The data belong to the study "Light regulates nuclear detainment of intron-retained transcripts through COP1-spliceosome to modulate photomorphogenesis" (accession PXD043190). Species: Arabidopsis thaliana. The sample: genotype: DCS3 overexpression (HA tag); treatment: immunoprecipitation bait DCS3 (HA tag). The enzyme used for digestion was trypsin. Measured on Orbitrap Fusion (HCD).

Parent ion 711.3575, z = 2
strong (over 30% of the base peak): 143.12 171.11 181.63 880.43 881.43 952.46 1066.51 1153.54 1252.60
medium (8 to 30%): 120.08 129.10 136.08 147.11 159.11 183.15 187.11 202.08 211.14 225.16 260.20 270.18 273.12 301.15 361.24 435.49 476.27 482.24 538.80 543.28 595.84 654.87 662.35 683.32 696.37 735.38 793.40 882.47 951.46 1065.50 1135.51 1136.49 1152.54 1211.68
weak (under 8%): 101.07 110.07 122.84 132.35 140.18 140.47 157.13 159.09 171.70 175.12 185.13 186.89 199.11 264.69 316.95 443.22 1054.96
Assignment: AVVSNASMWDTLK
Confidence: 0.99
Other possibilities: none close
Mods: none | Explained intensity: 41% | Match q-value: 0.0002 | Neutral mass: 1420.700 Da | Residues whose order the peaks leave open: A1-V2
Assignments: 171.11 is b2 | 143.12 is a2 | 880.43 is y7 | 1152.54 is y10 | 270.18 is b3 | 662.35 is y5 | 147.11 is y1 | 361.24 is y3 | 951.46 is y8 | 476.27 is y4 | 793.40 is y6 | 1065.50 is y9 | 260.20 is y2 | 301.15 is internal VSN | 1135.51 is y10-NH3 | 129.10 is y1-H2O | 273.12 is internal SNA | 159.09 is W immonium